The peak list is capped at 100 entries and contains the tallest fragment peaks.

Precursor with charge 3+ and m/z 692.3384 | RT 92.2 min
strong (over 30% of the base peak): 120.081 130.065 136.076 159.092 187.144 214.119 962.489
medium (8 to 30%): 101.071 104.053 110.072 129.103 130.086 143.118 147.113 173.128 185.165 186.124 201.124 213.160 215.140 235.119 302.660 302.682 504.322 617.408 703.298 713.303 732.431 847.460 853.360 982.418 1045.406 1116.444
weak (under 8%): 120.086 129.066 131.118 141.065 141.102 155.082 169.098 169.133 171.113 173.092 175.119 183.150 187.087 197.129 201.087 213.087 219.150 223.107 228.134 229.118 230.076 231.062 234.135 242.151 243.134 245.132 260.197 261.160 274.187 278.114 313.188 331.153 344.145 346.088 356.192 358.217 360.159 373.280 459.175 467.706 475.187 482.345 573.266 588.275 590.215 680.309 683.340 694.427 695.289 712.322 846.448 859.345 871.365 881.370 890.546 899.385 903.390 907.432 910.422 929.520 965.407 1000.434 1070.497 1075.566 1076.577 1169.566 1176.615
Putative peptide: HPNYNSWTLDN(+0.98)DIMLIK
Chance of being right: 99%
Modified residues: deamidation on N11 | Chemical formula: C93H139N23O29S | Calculated mass: 2073.9830 Da | Mass error: +5.0 ppm | Matched intensity: 41% | Measured neutral mass: 2073.993 Da | Residues whose order the peaks leave open: H1-P2, N3-S6
Fragment assignments:
  104.053 immonium M
  110.072 immonium H
  129.103 y1-H2O
  130.086 y1-NH3
  136.076 immonium Y
  147.113 y1
  159.092 immonium W
  187.144 y3++
  235.119 b2
  260.197 y2
  331.153 b3-H2O
  344.145 int LDN(+0.98)
  346.088 int DN(+0.98)D
  358.217 int IML
  360.159 int DIM
  373.280 y3
  459.175 int LDN(+0.98)D
  475.187 int N(+0.98)DIM
  504.322 y4
  617.408 y5
  695.289 b6-H2O
  713.303 b6
  732.431 y6
  847.460 y7
  881.370 b7-H2O
  899.385 b7
  962.489 y8
  982.418 b8-H2O
  1000.434 b8
  1075.566 y9
  1076.577 y9 iso1
  1176.615 y10

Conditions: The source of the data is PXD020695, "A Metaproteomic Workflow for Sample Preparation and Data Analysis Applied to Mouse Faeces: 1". Recorded for this sample: organism: mouse gut metagenome; material: faeces. The digest was prepared with trypsin. How were the spectra acquired? On Q Exactive HF, using HCD.